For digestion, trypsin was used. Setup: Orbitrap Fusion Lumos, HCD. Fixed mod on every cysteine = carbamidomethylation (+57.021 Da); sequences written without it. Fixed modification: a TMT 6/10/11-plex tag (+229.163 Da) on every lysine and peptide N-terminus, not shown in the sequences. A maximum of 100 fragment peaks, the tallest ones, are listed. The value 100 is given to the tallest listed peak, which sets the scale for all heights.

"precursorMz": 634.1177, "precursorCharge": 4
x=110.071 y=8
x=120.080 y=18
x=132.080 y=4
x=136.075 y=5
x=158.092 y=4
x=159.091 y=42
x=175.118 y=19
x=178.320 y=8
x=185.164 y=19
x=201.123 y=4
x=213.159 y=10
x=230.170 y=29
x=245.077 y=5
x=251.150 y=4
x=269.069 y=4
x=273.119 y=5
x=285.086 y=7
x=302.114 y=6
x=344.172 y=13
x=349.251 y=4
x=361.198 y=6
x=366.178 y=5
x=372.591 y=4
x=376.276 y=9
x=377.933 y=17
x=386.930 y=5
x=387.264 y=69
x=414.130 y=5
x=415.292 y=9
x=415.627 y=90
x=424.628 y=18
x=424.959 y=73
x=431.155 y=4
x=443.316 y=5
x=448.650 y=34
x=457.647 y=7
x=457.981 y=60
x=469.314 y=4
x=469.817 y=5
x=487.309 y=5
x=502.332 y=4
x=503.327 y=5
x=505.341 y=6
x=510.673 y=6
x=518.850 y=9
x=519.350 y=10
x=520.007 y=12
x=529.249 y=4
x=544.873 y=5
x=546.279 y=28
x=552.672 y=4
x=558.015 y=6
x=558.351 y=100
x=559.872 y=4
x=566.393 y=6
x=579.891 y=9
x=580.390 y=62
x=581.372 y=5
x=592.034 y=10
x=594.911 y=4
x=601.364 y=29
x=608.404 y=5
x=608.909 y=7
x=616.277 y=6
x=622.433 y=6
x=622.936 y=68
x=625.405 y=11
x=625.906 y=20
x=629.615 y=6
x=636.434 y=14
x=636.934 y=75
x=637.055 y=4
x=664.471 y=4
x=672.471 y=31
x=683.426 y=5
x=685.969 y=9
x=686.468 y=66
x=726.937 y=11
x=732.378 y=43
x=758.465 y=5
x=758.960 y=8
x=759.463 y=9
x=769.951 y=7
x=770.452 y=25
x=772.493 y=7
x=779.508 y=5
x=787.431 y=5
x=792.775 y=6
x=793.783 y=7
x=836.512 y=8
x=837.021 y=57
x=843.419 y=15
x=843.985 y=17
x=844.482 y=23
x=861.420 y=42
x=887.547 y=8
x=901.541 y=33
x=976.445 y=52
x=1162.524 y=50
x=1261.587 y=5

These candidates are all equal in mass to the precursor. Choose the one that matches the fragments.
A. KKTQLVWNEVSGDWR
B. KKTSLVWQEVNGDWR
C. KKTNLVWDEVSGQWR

It is C, KKTNLVWDEVSGQWR. Series b and y, matched ions: 3 for A, 3 for B and 21 for C.

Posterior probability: 99%
Annotated peaks: 158.092: y1-NH3 | 159.091: W immonium | 175.118: y1 | 185.164: internal LV-CO | 213.159: internal LV | 230.170: whole tag | 245.077: internal DE | 273.119: internal SGQ | 302.114: internal WD | 344.172: y2-NH3 | 349.251: b3+++ | 361.198: y2 | 387.264: b4+++ | 424.959: b5+++ | 431.155: internal WDE | 457.981: b6+++ | 520.007: b7+++ | 529.249: y4-NH3 | 546.279: y4 | 558.351: b8+++ | 580.390: b4++ | 601.364: b9+++ | 616.277: y5-NH3 | 629.615: precursor-H2O++++ | 636.934: b5++ | 686.468: b6++ | 732.378: y6 | 779.508: b7++ | 837.021: b8++ | 861.420: y7 | 901.541: b9++ | 976.445: y8 | 1162.524: y9 | 1261.587: y10